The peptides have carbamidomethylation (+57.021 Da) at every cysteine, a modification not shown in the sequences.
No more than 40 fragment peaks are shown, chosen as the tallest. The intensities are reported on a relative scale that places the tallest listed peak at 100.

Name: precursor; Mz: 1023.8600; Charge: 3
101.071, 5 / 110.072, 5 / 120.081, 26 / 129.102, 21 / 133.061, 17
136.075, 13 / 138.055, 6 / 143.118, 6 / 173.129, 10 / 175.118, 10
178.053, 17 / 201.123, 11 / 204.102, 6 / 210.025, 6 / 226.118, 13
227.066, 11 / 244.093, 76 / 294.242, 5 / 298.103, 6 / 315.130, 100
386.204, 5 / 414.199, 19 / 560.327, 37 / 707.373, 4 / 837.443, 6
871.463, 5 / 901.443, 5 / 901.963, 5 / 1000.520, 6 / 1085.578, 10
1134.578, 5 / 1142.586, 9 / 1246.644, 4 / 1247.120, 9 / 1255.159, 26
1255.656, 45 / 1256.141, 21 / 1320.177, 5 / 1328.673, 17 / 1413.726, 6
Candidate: DQAVFPQNGLVVSSVDVQSVEPVDQRTR (prob. 90%)
Calculated mass: 3068.5527 Da | Precursor error: +1.8 ppm | Backbone bonds with an ion: 12 of 27 | Protein: Major vault protein (MVP, Q14764) | Location: 624-651 | Taxon: Homo sapiens | Neutral mass: 3068.558 Da
Peak assignments:
315.13: b(3)
244.09: b(2)
1255.66: y(23)²⁺ isotope
560.33: y(4)
1255.16: y(23)²⁺
120.08: immonium F
414.20: b(4)
1328.67: y(24)²⁺
226.12: PQ internal
227.07: b(2)-NH3
175.12: y(1)
1085.58: y(20)²⁺
1142.59: y(21)²⁺
1000.52: y(8)
298.10: b(3)-NH3
1413.73: y(12)
1320.18: y(24)-NH3²⁺
386.20: a(4)
871.46: y(7)
101.07: immonium Q
901.44: y(16)²⁺
707.37: y(12)²⁺
1246.64: y(23)-NH3²⁺

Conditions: organism=Homo sapiens. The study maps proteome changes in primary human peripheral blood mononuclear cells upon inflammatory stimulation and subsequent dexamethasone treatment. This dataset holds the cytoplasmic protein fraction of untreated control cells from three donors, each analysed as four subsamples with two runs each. Proteolytic enzyme: trypsin. The peptide ions were fragmented by HCD.